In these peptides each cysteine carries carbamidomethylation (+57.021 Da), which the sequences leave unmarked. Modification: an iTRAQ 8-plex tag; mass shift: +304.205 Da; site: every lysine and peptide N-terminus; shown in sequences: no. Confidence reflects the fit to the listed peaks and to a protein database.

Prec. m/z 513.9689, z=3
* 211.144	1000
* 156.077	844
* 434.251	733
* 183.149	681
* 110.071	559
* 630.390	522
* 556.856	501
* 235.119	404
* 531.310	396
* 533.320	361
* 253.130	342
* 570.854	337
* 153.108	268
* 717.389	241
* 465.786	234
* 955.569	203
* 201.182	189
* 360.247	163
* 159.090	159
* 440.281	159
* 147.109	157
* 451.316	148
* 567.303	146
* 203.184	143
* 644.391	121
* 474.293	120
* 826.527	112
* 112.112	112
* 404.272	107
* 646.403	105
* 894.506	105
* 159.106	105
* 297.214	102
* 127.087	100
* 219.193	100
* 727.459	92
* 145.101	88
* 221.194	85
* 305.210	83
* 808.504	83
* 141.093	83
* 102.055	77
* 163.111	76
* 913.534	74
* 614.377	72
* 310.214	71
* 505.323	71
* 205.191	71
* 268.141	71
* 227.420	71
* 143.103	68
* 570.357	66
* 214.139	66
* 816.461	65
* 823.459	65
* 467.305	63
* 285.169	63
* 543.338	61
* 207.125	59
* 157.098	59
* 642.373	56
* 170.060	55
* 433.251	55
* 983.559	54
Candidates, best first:
  EVLAGRPLFPH (99%)
Modifications: only the fixed ones
Molecular formula: C65[13C]7H114N19[15N]O17
Monoisotopic mass: 1538.8876 Da
Share of listed intensity explained: 38%
Bonds covered: 8 of 10
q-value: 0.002
Measured neutral mass: 1538.885 Da
Termini: one end was not made by the enzyme
Explained peaks: {"102.055": "immonium E", "110.071": "immonium H", "156.077": "y1", "235.119": "y2-18", "253.130": "y2", "285.169": "internal-AGR", "305.210": "intact tag", "434.251": "b1", "465.786": "b6^2", "505.323": "a2", "533.320": "b2", "570.854": "b8^2", "644.391": "b9^2", "646.403": "b3", "823.459": "y7", "894.506": "y8", "913.534": "b6-17"}

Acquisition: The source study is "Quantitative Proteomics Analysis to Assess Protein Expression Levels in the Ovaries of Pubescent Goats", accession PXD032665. The sample was obtained from Capra hircus. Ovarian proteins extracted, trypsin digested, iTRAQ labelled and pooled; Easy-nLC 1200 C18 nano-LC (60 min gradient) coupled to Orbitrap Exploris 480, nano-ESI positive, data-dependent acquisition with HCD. Proteins were digested with trypsin.